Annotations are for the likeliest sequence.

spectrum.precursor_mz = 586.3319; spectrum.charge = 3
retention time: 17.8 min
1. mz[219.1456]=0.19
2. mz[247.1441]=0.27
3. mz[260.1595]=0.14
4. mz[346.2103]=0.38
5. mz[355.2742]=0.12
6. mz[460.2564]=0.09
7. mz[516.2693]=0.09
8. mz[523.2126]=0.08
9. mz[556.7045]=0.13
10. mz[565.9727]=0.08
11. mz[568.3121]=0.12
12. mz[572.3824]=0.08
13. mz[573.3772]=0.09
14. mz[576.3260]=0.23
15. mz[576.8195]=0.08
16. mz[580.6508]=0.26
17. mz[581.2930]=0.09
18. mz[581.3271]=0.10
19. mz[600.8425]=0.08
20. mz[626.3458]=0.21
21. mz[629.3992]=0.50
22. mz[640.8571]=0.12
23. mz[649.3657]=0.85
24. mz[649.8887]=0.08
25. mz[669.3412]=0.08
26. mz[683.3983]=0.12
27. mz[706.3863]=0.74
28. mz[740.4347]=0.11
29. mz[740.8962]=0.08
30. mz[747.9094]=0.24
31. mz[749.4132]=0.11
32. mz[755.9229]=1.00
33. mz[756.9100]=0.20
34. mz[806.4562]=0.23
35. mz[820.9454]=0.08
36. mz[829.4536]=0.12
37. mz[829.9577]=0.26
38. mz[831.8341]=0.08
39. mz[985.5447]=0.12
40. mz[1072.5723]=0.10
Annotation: b2 (247.1441); y2 (260.1595); b3 (346.2103); b4 (460.2564); y5 (572.3824); parent-NH3^3 (580.6508); y12^2 (600.8425); y6 (629.3992); y13-NH3^2 (640.8571); y13^2 (649.3657); y14^2 (706.3863); y7-NH3 (740.4347); b15-NH3^2 (740.8962); b15^2 (749.4132); y15^2 (755.9229); y16-NH3^2 (820.9454); b8 (829.4536); y10 (985.5447); y11 (1072.5723)
Shortlist:
#1 VFVNPKSGGNQGAKIIQ, probability 0.99
PTMs: none
Chemical formula: C78H129N23O23
Monoisotopic mass: 1755.9632 Da
Intensity explained: 64%
Bonds covered: 10 of 16
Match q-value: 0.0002
Protein match: Diacylglycerol kinase zeta (Dgkz, Q80UP3)
Taxon: Mus musculus
Residues the ladder does not order: V1-F2, G9-Q11, A13-I15, I16-Q17

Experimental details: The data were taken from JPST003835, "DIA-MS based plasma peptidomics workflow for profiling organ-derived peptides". The sample analysed here came from Mus musculus. Recorded for this sample: material: cerebellum; extract: endogenous peptide extract. Proteolytic digestion was not part of the sample preparation. Instrument for these spectra: timsTOF HT.